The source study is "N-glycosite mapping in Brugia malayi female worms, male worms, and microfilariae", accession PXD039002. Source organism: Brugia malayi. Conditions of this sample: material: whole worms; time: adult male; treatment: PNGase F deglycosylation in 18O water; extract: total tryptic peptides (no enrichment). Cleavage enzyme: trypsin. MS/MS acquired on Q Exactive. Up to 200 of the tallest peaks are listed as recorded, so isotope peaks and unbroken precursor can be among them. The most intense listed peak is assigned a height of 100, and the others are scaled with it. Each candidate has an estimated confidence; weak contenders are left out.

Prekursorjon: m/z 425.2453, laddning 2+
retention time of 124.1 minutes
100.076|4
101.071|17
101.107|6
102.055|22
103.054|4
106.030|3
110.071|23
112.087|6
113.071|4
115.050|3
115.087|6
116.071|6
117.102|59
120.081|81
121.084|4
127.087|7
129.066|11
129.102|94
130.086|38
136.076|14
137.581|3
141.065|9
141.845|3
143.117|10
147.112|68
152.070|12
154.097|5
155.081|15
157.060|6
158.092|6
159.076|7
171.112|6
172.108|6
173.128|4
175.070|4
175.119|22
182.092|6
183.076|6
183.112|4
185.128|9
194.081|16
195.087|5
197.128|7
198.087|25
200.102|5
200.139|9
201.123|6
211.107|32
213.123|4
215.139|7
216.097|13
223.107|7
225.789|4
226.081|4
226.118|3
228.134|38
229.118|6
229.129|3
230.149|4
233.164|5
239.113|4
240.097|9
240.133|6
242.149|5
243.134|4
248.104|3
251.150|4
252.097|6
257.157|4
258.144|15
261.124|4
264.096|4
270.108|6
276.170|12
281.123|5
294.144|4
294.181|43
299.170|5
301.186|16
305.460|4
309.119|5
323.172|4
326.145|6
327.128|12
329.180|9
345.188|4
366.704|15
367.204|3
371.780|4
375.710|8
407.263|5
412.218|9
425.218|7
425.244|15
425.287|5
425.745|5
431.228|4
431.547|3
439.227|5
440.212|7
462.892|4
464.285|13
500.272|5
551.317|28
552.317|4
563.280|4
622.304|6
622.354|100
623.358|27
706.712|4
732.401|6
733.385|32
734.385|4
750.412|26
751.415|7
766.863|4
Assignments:
y1	147.112
y2	294.181
y3	407.263
y4	464.285
y5	551.317
y6	622.354
y7	750.412
y7^2	375.710
b2	228.134
b3	299.170
y1-H2O	129.102
y1-NH3	130.086
y2-H2O	276.170
y7-H2O	732.401
y7-NH3	733.385
y7-H2O^2	366.704
b2-NH3	211.107
a2	200.139
precursor^2	425.244
AS-H2O internal	141.065
GL-CO internal	143.117
AS internal	159.076
GL internal	171.112
QA-CO internal	172.108
ASG-H2O internal	198.087
QA internal	200.102
ASG internal	216.097
SGL-H2O internal	240.133
SGL internal	258.144
ASGL internal	329.180
imm(Q)	101.071
imm(K)	101.107
imm(F)	120.081
imm(F) 13C	121.084
y7-H2O^2 13C	367.204
precursor^2 13C	425.745
y5 13C	552.317
y6 13C	623.358
y7-NH3 13C	734.385
y7 13C	751.415
Peptide matches: {"VQASGLFK": "confident, 99%"}
Molecular formula: C39H64N10O11 | Precursor mass error: +0.5 ppm | Source protein: Bm9218 (Bm9218, A0A0K0JYI2) | Location: 162-169 | Measured neutral mass: 848.476 Da | Residues the ladder does not order: none